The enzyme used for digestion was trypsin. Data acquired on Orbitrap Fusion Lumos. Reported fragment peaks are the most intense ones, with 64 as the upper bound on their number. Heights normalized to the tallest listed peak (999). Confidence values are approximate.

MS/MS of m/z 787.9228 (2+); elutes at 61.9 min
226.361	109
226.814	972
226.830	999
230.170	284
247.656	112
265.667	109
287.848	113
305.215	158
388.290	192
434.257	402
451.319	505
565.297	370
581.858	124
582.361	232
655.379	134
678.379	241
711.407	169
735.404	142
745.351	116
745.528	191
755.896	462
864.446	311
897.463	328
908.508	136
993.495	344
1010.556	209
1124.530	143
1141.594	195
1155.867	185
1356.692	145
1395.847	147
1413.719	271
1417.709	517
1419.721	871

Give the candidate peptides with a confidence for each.
  (tmtpro)-Q(deam)MLGEEMK(tmtpro) (very strong, 99%)

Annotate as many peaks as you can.
305.215: tag ion, 434.257: b1, 451.319: y1, 565.297: b2, 582.361: y2, 678.379: b3, 711.407: y3, 735.404: b4, 864.446: b5, 897.463: y5, 993.495: b6, 1010.556: y6, 1124.530: b7, 1141.594: y7

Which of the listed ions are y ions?
y1, y2, y3, y5, y6 and y7.